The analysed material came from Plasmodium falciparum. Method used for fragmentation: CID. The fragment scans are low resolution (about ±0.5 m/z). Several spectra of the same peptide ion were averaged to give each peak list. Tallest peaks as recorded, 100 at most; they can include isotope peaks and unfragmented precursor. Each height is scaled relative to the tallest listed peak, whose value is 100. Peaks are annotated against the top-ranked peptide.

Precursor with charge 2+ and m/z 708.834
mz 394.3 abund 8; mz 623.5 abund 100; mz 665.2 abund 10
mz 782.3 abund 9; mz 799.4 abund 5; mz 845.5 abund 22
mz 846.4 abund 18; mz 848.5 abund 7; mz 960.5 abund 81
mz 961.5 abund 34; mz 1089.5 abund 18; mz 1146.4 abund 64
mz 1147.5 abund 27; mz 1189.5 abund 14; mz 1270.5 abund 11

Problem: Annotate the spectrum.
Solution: y7 (845.5), y8 +D (960.5), y9 +E (1089.5), y10 +G (1146.4), y11^2 +V (623.5), b8 (799.4), b12 (1270.5), b8-NH3 (782.3), y8+i (961.5), y10+i (1147.5)

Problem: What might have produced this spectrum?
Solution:
- GNVGEDINNDIEK - 0.99